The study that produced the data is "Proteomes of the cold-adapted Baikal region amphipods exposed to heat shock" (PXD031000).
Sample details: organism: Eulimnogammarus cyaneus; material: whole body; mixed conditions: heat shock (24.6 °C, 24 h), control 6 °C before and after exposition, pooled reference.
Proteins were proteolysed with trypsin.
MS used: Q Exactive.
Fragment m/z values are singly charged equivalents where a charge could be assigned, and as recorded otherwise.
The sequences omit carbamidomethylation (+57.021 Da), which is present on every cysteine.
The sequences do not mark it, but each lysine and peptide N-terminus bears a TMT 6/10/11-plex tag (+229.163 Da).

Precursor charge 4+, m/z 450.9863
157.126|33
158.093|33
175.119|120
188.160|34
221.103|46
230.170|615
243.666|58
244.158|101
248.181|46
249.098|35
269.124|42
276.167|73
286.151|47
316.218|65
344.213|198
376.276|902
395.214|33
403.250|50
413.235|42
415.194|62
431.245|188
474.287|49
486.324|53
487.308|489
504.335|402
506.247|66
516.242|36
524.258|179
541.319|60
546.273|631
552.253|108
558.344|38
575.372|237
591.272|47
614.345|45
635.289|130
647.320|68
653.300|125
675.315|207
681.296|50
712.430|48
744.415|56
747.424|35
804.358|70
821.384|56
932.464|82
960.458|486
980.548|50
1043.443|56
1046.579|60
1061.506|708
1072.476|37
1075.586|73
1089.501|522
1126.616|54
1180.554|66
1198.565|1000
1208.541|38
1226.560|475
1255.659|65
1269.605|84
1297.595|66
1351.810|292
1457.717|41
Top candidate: NSDEEREHAQK
Confidence: 99%
Mods: only the fixed ones | Formula: C68[13C]8H123N21[15N]2O27 | Intensity explained: 80% | Bonds covered: 10 of 10 | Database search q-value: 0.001 | Order not shown by the fragments: none
Ion assignments: a8 1198.57, y1 376.28, a7 1061.51, b3 546.27, tag ion 230.17, b7 1089.50, y2-NH3 487.31, b6 960.46, b8 1226.56, y2 504.34, y3 575.37, b4 675.32, b1 344.21, b2 431.25, EREH internal 552.25, y2-NH3(2+) 244.16, a9 1269.61, a6 932.46, b5 804.36, a4 647.32, b9 1297.60, y8 1255.66, a1 316.22, EER internal 415.19, y7 1126.62, y2-H2O 486.32, a2 403.25, y6-NH3 980.55, y4 712.43, ER internal 286.15, b2-H2O 413.24, y10 1457.72, y3-NH3 558.34, b8-H2O 1208.54, b7-NH3 1072.48